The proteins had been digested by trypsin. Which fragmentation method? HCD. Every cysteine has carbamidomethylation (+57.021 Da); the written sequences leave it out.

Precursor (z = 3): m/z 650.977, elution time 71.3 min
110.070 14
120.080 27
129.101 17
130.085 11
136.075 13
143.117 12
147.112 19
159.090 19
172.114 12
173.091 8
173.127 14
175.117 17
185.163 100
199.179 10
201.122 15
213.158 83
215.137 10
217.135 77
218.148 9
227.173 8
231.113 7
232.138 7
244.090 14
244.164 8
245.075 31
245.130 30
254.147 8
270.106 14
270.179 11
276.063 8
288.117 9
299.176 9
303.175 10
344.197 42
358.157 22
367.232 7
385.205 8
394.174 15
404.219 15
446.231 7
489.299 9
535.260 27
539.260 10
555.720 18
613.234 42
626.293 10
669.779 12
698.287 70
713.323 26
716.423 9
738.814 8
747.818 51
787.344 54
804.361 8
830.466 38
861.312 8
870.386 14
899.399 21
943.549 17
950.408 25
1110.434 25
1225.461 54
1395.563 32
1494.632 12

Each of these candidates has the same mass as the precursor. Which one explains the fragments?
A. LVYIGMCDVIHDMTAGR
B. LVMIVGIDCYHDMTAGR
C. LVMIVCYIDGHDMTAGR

LVMIVGIDCYHDMTAGR, choice B. Ion types: b and y; matched: 9 for A, 20 for B and 14 for C.

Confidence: very strong
Peak labels: y1 at 175.117 | y2 at 232.138 | y3 at 303.175 | y4 at 404.219 | y5 at 535.260 | y7 at 787.344 | y7^2 at 394.174 | y8 at 950.408 | y9 at 1110.434 | y9^2 at 555.720 | y10 at 1225.461 | y10^2 at 613.234 | y11^2 at 669.779 | y12 at 1395.563 | y12^2 at 698.287 | y13 at 1494.632 | y13^2 at 747.818 | y14^2 at 804.361 | b2 at 213.158 | b3 at 344.197 | y13-18^2 at 738.814 | a2 at 185.163 | TA internal at 173.091 | MI-28 internal at 217.135 | VM internal at 231.113 | MI internal at 245.130 | IVG internal at 270.179 | DC internal at 276.063 | VGID internal at 385.205 | Imm-H at 110.070 | Imm-Y at 136.075